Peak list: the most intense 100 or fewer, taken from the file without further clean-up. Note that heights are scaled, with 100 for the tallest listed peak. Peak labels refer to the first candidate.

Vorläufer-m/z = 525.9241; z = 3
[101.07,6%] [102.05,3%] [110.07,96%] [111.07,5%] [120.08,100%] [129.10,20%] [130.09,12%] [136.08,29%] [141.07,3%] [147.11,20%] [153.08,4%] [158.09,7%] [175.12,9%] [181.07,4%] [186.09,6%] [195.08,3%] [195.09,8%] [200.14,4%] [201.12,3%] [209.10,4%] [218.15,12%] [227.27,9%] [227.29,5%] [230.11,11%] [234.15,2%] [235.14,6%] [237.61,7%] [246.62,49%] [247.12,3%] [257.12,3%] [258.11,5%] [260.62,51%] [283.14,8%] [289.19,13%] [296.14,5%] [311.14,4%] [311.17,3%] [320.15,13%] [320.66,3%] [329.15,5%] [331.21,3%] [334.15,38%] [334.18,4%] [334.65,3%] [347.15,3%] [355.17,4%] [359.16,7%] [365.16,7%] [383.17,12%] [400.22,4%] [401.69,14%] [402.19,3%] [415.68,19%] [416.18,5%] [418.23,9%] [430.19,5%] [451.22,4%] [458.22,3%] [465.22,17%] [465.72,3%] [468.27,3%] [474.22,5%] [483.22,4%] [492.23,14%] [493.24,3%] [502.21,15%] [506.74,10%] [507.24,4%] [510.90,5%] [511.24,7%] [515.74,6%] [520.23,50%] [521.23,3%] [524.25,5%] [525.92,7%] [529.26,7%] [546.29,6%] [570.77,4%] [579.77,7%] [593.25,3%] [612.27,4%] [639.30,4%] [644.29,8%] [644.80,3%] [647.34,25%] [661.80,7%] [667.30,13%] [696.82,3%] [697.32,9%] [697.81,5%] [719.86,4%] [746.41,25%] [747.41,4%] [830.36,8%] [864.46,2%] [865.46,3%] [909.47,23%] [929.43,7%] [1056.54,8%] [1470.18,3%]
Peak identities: 147.11 = y1, 218.15 = y2, 289.19 = y3, 418.23 = y4, 546.29 = y5, 647.34 = y6, 746.41 = y7, 909.47 = y8, 1056.54 = y9, 719.86 = y13 2+, 195.09 = b2, 296.14 = b3, 383.17 = b4, 520.23 = b5, 260.62 = b5 2+, 667.30 = b6, 334.15 = b6 2+, 830.36 = b7, 415.68 = b7 2+, 929.43 = b8, 465.22 = b8 2+, 515.74 = b9 2+, 579.77 = b10 2+, 644.29 = b11 2+, 129.10 = y1-H2O, 130.09 = y1-NH3, 200.14 = y2-H2O, 201.12 = y2-NH3, 400.22 = y4-H2O, 529.26 = y5-NH3, 365.16 = b4-H2O, 502.21 = b5-H2O, 506.74 = b9-H2O 2+, 570.77 = b10-H2O 2+, 355.17 = a4, 492.23 = a5, 639.30 = a6, 525.92 = parent 3+, 230.11 = internal TQ, 258.11 = internal QE, 283.14 = internal FY-CO, 311.14 = internal FY, 329.15 = internal QEA, 359.16 = internal TQE, 430.19 = internal TQEA, 458.22 = internal VTQE, 101.07 = immonium Q, 102.05 = immonium E, 110.07 = immonium H, 120.08 = immonium F, 136.08 = immonium Y, 111.07 = immonium H isotope, 334.65 = b6 2+ isotope, 416.18 = b7 2+ isotope, 465.72 = b8 2+ isotope, 493.24 = a5 isotope, 507.24 = b9-H2O 2+ isotope, 521.23 = b5 isotope, 644.80 = b11 2+ isotope, 747.41 = y7 isotope
Putative IDs:
- HGTSHFYVTQEAAK (confidence 0.99)
PTMs: none; Error: +1.7 ppm; Backbone bonds with an ion: 13 of 13; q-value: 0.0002; Cleavage: one end was not made by the enzyme

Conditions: Digested with trypsin. Ions fragmented via HCD.